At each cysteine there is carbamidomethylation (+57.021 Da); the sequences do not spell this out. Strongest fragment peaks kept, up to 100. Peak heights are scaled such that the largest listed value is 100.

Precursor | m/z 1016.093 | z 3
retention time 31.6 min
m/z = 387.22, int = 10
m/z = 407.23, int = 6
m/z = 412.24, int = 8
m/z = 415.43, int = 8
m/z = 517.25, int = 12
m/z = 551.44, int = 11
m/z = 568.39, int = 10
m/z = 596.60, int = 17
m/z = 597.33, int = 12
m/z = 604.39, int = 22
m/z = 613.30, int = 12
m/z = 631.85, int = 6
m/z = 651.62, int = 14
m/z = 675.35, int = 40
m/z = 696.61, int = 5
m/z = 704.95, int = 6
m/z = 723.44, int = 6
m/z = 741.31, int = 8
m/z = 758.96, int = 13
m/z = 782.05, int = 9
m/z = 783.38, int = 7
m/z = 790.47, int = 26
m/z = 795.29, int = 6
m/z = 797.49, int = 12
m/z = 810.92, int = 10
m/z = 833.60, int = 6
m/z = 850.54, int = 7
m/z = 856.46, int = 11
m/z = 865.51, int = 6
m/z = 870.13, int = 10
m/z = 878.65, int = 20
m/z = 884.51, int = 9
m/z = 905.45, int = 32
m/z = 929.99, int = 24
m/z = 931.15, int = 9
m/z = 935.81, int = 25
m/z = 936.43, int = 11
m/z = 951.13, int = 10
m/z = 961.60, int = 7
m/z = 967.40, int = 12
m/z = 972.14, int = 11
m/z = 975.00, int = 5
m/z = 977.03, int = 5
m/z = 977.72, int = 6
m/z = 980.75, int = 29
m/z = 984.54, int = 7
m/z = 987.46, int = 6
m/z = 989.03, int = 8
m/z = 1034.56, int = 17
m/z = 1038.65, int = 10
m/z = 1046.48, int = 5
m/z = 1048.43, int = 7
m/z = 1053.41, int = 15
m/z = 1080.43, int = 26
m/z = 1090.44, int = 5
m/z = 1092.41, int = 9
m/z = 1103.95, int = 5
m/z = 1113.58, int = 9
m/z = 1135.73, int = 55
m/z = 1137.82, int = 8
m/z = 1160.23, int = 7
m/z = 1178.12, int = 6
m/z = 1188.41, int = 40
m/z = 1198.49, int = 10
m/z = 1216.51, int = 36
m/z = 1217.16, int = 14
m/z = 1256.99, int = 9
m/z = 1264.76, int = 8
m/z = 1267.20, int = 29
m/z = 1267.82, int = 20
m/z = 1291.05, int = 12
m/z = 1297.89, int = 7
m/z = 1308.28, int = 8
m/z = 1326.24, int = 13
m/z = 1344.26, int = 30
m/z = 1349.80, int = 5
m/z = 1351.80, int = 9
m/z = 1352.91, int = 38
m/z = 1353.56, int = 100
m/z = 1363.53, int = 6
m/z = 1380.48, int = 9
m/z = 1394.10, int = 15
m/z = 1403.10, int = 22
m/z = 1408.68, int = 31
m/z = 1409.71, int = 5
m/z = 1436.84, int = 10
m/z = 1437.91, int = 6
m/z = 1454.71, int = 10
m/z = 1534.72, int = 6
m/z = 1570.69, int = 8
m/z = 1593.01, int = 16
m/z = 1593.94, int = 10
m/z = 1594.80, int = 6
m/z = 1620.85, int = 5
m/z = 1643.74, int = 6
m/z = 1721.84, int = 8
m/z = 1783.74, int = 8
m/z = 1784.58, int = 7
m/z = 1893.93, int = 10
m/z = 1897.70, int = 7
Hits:
- ELVGDTGSQEGDHEPSGSETEDDASSSAPR, 0.99
Modified residues: none; Calculated mass: 3045.2555 Da; Intensity explained: 41%; Backbone bonds with an ion: 18 of 29; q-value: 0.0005; Residues whose order the peaks leave open: E1-L2, V3-D5, S8-Q9, E10-G11, P15-S16, G17-E19, S26-P29
Fragment assignments: 517.25 y5; 604.39 y6; 675.35 y7; 790.47 y8; 905.45 y9; 1034.56 y10; 568.39 y11^2; 1408.68 y14; 704.95 y14^2; 1721.84 y17; 929.99 y18^2; 987.46 y19^2; 1080.43 y21^2; 1188.41 y23^2; 1216.51 y24^2; 1267.20 y25^2; 935.81 y28^3; 1454.71 b14; 1436.84 b29^2; 412.24 y4-18; 597.33 b6-18; 1534.72 b15-17; 1620.85 b16-18; 810.92 b16-18^2; 1135.73 y11 or y22-18^2; 1352.91 b27^2 or y27^2; 1409.71 y14 13C

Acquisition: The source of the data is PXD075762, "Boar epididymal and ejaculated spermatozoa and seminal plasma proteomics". Taxon: Sus scrofa domesticus. Recorded for this sample: strain: Pietrain; material: ejaculated spermatozoa; health: mature fertile; fraction: gel band 17; extract: SDS extraction, SDS-PAGE in-gel tryptic digest. Protease: trypsin. Fragment spectra were generated by CID and measured on LTQ Orbitrap Velos. Fragment tolerance: 0.5 m/z.